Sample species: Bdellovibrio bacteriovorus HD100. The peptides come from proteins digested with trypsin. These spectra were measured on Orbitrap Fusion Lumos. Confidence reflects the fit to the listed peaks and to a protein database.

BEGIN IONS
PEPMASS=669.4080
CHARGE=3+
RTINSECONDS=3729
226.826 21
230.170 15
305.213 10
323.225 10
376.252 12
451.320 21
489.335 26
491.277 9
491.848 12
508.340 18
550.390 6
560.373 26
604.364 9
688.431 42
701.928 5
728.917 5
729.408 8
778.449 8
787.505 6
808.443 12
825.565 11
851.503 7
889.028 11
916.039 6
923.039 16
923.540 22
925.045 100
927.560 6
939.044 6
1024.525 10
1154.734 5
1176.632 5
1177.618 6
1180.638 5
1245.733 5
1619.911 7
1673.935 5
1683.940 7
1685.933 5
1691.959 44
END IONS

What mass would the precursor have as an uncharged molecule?
The calculation (m/z − 1.00728) × 3 returns 2005.202 Da.

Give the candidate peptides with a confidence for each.
[TMTpro]-GEITFGDK[TMTpro]VK[TMTpro]
Match confidence: 0.99

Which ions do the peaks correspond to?
451.320,y1
550.390,y2
491.848,y3++
1154.734,y5
701.928,y7++
491.277,b2
604.364,b3
1024.525,b7
728.917,b8++
778.449,b9++
305.213,cleaved tag

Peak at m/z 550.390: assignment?
You are looking at y2 at m/z 550.390, which corresponds to the last 2 residues (VK), charge 1+.

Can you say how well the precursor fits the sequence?
m/z (calc) = 669.4083; error = -0.4 ppm.